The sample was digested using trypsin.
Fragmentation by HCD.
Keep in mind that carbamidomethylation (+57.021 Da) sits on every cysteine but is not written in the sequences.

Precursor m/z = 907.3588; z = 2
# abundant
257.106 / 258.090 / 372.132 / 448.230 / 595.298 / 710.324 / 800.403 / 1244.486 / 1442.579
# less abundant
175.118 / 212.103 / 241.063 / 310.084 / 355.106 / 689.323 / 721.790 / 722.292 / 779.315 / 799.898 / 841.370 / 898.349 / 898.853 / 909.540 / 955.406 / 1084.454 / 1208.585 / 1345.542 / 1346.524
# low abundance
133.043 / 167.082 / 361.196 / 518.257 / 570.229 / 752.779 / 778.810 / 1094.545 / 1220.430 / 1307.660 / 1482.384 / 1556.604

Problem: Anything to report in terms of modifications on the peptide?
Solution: Yes, report deamidation on N10.

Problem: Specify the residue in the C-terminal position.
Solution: R (arginine).

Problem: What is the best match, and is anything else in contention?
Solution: CPNPTCENMN[+0.9840]FSWR
Chance of being right: 99%

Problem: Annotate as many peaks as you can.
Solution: 175.118 (y1), 361.196 (y2), 448.230 (y3), 595.298 (y4), 710.324 (y5), 841.370 (y6), 955.406 (y7), 1084.454 (y8), 1244.486 (y9), 1345.542 (y10), 1442.579 (y11), 721.790 (y11^2), 1556.604 (y12), 778.810 (y12^2), 258.090 (b2), 372.132 (b3), 570.229 (b5), 355.106 (b3-NH3), 133.043 (a1), 898.349 (p-H2O^2), 898.853 (p-NH3^2), 212.103 (PN internal), 722.292 (y11^2+i)

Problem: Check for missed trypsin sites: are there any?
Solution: None.

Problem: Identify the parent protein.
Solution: RNA-binding protein FUS (FUS, P35637), residues 428 to 441.

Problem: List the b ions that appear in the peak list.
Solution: b2, b3 and b5.